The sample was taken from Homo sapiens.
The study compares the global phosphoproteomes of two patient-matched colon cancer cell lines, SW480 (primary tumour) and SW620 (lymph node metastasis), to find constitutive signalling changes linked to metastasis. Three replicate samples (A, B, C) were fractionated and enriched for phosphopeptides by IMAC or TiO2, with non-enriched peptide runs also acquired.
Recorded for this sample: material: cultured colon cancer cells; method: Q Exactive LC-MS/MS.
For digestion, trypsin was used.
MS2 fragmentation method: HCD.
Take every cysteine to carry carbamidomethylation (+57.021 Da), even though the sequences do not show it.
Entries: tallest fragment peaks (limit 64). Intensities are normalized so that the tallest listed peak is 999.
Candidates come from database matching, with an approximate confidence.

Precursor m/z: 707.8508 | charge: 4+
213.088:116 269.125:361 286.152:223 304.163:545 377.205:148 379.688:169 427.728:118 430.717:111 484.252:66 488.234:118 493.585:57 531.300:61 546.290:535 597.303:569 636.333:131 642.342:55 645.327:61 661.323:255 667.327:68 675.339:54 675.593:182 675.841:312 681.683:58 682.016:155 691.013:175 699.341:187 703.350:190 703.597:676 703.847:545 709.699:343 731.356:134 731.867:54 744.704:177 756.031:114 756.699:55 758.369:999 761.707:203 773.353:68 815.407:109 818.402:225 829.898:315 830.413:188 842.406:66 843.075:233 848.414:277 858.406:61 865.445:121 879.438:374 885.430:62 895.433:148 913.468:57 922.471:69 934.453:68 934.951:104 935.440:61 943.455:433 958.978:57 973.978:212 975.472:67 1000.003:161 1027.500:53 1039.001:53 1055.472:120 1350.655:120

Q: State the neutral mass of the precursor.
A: It comes to 2827.374 Da, via (m/z − 1.00728) × 4.

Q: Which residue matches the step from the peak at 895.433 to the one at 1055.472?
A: The interval measures 160.039 and matches cysteine (C) with carbamidomethylation, residue mass 160.031.

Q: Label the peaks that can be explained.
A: 304.163: y2 +ER, 546.290: y4 +LE, 661.323: y5 +D, 758.369: y6 +P, 379.688: y6++, 895.433: y7 +H, 1055.472: y8 +C, 1350.655: y11 +PVV, 818.402: y13++ +RE, 973.978: y16++ +PVD, 744.704: y18+++ +RE, 848.414: y21+++ +PVD, 675.593: y22++++ +R, 286.152: b2 +ER, 597.303: b5 +PVD, 377.205: b6++ +R, 493.585: b12+++, 645.327: b16+++, 691.013: b17+++ +H, 761.707: b19+++ +PD, 885.430: b22+++ +LEE, 269.125: b2-NH3, 731.356: b12-NH3++, 958.978: b16-NH3++, 1027.500: b17-NH3++, 703.350: prec-H2O++++, 703.597: prec-NH3++++, 213.088: internal PD, 675.841: y22++++ iso1, 703.847: prec-NH3++++ iso1

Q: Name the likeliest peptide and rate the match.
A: ERPVDREPVDREPVVCHPDLEER
How sure: 99%